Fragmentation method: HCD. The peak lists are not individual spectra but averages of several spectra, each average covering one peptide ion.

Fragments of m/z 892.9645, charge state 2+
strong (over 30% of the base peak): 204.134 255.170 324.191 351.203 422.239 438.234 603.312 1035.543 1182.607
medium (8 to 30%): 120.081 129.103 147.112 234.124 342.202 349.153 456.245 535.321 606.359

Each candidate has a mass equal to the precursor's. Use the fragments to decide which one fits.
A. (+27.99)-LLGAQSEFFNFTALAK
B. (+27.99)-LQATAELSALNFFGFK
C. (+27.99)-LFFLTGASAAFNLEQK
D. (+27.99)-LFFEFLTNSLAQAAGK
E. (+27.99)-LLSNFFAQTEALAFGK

Candidate E, (+27.99)-LLSNFFAQTEALAFGK. How many b and y ions does each candidate match? 3 for A, 2 for B, 1 for C, 2 for D and 12 for E.

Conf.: 99%
Explained peaks:
y1: 147.112
y2: 204.134
y3: 351.203
y4: 422.239
y5: 535.321
y6: 606.359
y10: 1035.543
y11: 1182.607
b2: 255.170
b3: 342.202
b4: 456.245
b5: 603.312
y1-H2O: 129.103
b3-H2O: 324.191
b4-H2O: 438.234
internal SNF: 349.153
immonium F: 120.081